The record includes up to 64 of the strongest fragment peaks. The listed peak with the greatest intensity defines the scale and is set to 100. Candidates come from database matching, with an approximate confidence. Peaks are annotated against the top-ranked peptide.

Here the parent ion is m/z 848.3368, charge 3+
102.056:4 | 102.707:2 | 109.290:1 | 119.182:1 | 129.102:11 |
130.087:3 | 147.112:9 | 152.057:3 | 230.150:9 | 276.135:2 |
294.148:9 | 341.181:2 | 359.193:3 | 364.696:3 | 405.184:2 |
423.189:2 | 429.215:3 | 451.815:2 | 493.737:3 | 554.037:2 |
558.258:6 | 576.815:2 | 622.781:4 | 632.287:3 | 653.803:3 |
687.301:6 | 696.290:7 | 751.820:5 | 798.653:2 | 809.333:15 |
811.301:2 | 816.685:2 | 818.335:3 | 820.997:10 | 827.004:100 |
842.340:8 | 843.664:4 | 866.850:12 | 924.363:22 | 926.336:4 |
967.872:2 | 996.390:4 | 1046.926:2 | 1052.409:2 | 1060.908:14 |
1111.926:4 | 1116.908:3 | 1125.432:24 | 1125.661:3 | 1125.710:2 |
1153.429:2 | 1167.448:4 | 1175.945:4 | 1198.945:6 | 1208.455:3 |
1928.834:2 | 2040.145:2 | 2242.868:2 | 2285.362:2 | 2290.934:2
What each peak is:
y_1 +K: 147.112
y_2 +M[Oxidation]: 294.148
y_3 +E: 423.189
y_6 +SGE: 696.290
y_8 +DD: 926.336
b_7^2+: 364.696
b_8^2+ +E: 429.215
b_9^2+ +E: 493.737
b_10^2+ +E: 558.258
b_11^2+ +E: 622.781
b_12^2+ +E: 687.301
b_13^2+ +E: 751.820
b_14^2+ +D: 809.333
b_15^2+ +D: 866.850
b_16^2+ +D: 924.363
b_17^2+ +S: 967.872
b_18^2+ +G: 996.390
b_19^2+ +E: 1060.908
b_20^2+ +E: 1125.432
b_21^2+ +M[Oxidation]: 1198.945
y_1-H2O: 129.102
y_1-NH3: 130.087
y_2-CH4SO: 230.150
y_3-CH4SO: 359.193
y_3-H2O: 405.184
y_6-CH4SO: 632.287
b_19-NH3^2+: 1052.409
b_20-NH3^2+: 1116.908
precursor-CH4SO^3+: 827.004
precursor-H2O^3+: 842.340
immonium E: 102.056
Proposed sequence: ASRRGAEEEEEEEDDDSGEEM[Oxidation]K
Estimated confidence: 99%
Formula: C96H151N29O50S | Monoisotopic mass: 2541.9885 Da | Intensity explained: 80% | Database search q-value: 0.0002 | From protein: Dematin (DMTN, Q08495) | Location: 210-231 | Organism: Homo sapiens

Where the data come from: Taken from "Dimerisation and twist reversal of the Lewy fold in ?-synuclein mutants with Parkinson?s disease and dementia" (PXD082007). The biological material was derived from Homo sapiens. Sample conditions: material: brain; extract: sarkosyl-insoluble fraction; method: label-free LC-MS/MS, Q Exactive Plus. Digestion protease: trypsin. Peptide fragmentation: HCD.